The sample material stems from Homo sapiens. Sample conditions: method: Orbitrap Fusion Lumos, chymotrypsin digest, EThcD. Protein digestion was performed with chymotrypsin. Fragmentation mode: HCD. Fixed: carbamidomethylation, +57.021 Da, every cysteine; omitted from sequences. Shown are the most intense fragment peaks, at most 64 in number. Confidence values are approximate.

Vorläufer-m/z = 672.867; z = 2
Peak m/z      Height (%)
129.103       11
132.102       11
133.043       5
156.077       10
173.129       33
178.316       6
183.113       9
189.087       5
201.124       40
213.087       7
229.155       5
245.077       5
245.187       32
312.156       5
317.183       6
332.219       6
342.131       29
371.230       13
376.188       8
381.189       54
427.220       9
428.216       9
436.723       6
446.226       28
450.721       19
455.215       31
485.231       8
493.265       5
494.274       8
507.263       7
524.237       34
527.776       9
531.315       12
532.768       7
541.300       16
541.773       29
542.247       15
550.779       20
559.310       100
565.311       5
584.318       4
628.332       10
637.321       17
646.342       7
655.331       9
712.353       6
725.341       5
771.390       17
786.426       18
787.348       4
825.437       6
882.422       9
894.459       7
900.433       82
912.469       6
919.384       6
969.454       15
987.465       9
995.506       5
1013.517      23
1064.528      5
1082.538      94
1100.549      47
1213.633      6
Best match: STKEIPDEISIL, 0.99
Elemental formula: C59H101N13O22 | Calculated mass: 1343.7184 Da | Matched intensity: 72% | Cleavages seen: 9 of 11 | Organism: Homo sapiens | Neutral mass: 1343.719 Da | Peptide ends: one end was not made by the enzyme
Fragment annotation: y1+ = 132.102, internal IS-CO = 173.129, internal IS-H2O = 183.113, b2+ = 189.087, internal IS = 201.124, internal PD = 213.087, internal DE = 245.077, y2+ = 245.187, b3+ = 317.183, y3+ = 332.219, internal PDE = 342.131, internal KEI = 371.230, b4-H2O+ = 428.216, b4+ = 446.226, b8++ = 450.721, internal EIPD = 455.215, b9++ = 507.263, a5+ = 531.315, b5-H2O+ = 541.300, b10-H2O++ = 541.773, internal PDEIS = 542.247, b10++ = 550.779, b5+ = 559.310, internal PDEISI = 655.331, b7+ = 771.390, y7+ = 786.426, b8-H2O+ = 882.422, b8+ = 900.433, b9-H2O+ = 995.506, b9+ = 1013.517, b10-H2O+ = 1082.538, b10+ = 1100.549, b11+ = 1213.633